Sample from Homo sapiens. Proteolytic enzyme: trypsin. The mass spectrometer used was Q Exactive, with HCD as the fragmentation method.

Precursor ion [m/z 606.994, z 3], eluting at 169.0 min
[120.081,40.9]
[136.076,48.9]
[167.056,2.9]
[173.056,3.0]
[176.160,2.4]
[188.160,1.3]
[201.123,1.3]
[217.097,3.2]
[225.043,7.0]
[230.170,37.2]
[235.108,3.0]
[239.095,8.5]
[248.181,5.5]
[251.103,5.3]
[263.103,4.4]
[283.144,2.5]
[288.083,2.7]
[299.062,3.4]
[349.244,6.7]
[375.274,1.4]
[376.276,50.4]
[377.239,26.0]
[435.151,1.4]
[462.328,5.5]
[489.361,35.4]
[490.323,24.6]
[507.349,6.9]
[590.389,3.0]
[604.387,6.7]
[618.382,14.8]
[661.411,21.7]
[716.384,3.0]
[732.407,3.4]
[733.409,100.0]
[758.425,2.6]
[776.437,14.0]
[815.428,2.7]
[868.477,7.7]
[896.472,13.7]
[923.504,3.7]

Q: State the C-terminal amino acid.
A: That is lysine (K).

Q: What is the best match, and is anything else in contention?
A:
#1 [+229.1629]-FLQDYFDGN[+0.9840]LK[+229.1629] [0.99]

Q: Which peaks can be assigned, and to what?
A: 120.081 Imm-F, 136.076 Imm-Y, 173.056 int(DG), 230.170 cleaved tag, 235.108 int(FD-CO), 263.103 int(FD), 288.083 int(DGN[+0.9840]), 349.244 a1, 376.276 y1, 377.239 b1, 435.151 int(FDGN[+0.9840]), 462.328 a2, 489.361 y2, 490.323 b2, 590.389 a3, 604.387 y3, 618.382 b3, 661.411 y4, 716.384 b4-NH3, 733.409 b4, 758.425 y5-H2O, 776.437 y5, 868.477 a5, 896.472 b5, 923.504 y6